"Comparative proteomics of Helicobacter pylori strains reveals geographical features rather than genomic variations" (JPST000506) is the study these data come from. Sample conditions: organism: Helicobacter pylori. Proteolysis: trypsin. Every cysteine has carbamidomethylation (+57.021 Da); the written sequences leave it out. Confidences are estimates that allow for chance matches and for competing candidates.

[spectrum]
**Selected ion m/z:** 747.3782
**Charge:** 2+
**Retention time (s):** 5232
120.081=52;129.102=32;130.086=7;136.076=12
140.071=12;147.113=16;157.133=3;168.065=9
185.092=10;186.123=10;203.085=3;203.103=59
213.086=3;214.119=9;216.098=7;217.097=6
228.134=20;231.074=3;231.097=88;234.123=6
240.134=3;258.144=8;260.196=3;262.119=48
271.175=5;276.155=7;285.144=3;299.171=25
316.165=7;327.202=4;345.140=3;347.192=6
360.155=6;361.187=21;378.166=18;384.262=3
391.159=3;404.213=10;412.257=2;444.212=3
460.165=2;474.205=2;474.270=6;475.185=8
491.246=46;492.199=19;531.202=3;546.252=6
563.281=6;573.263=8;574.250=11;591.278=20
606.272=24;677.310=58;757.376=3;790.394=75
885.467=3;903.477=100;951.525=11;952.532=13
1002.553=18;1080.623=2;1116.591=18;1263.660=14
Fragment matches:
m/z 147.113: y1 +K
m/z 276.155: y2 +E
m/z 347.192: y3 +A
m/z 404.213: y4 +G
m/z 491.246: y5 +S
m/z 606.272: y6 +D
m/z 677.310: y7 +A
m/z 790.394: y8 +L
m/z 903.477: y9 +I
m/z 1002.553: y10 +V
m/z 1116.591: y11 +N
m/z 1263.660: y12 +F
m/z 231.097: b2 +TE
m/z 378.166: b3 +F
m/z 591.278: b5 +NV
m/z 129.102: y1-H2O
m/z 130.086: y1-NH3
m/z 258.144: y2-H2O
m/z 885.467: y9-H2O
m/z 213.086: b2-H2O
m/z 360.155: b3-H2O
m/z 475.185: b4-NH3
m/z 573.263: b5-H2O
m/z 574.250: b5-NH3
m/z 203.103: a2
m/z 563.281: a5
m/z 186.123: internal NV-CO
m/z 214.119: internal NV
m/z 216.098: internal SGA
m/z 234.123: internal FN-CO
m/z 262.119: internal FN
m/z 327.202: internal NVI
m/z 345.140: internal SGAE
m/z 361.187: internal FNV
m/z 391.159: internal EFN
m/z 474.270: internal FNVI
m/z 120.081: immonium F
Call: TEFNVILADSGAEK (99%)
Modified residues: none
Elemental formula: C65H104N16O24
Calculated mass: 1492.7409 Da
Precursor mass error: +0.6 ppm
Explained intensity: 81%
Backbone bonds with an ion: 12 of 13
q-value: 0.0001
Protein: Large ribosomal subunit protein bL12 (rplL, P55834)
Protein positions: 57-70
Protein's organism: Helicobacter pylori
Observed mass: 1492.742 Da
Stretches of unproven order: T1-E2